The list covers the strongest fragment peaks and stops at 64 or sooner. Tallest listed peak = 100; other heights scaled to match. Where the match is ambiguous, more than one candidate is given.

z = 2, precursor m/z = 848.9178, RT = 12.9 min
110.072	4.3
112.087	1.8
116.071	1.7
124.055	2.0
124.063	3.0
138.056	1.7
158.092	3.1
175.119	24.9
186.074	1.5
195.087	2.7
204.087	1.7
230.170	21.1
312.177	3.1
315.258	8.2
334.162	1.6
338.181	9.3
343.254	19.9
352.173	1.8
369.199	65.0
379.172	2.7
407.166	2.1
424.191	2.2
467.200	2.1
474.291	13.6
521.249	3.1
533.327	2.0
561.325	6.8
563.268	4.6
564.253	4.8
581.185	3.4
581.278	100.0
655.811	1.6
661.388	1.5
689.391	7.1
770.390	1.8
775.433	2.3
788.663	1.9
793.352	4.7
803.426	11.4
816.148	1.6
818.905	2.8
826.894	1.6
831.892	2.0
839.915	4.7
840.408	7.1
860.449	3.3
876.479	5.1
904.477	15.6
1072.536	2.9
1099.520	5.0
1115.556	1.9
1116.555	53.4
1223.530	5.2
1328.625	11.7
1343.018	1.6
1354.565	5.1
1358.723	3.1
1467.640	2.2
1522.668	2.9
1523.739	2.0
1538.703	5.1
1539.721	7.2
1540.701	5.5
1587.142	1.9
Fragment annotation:
* 110.072 = Imm-H
* 112.087 = Imm-R-NH3
* 158.092 = y1-NH3
* 175.119 = y1
* 195.087 = internal GH
* 230.170 = tag ion
* 312.177 = y2
* 315.258 = a1
* 343.254 = b1
* 352.173 = y3-NH3
* 369.199 = y3
* 407.166 = internal PDGH
* 467.200 = y4-NH3
* 474.291 = b2
* 533.327 = a3
* 561.325 = b3
* 563.268 = y5-H2O
* 564.253 = y5-NH3
* 581.278 = y5
* 661.388 = a4
* 689.391 = b4
* 775.433 = a5
* 793.352 = y7
* 803.426 = b5
* 839.915 = parent-H2O 2+
* 840.408 = parent-NH3 2+
* 876.479 = a6
* 904.477 = b6
* 1099.520 = b8-NH3
* 1116.555 = b8
* 1223.530 = y11
* 1328.625 = b10
* 1354.565 = y12
Putative IDs:
  [+229.1629]-LMSQNTPDPDGHR, probability 0.99
Elemental formula: C67[13C]4H114N21[15N]O24S
Calculated monoisotopic mass: 1695.8202 Da
Precursor mass error: +0.5 ppm
Bond coverage: 10 of 12
Organism: Gallus gallus
Stretches of unproven order: P7-D8, P9-D10

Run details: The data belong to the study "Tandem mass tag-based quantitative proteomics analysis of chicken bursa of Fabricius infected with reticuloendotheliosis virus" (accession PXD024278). Organism(s): Gallus gallus. Enzyme used for proteolysis: trypsin. How were the spectra acquired? On Q Exactive Plus, using HCD.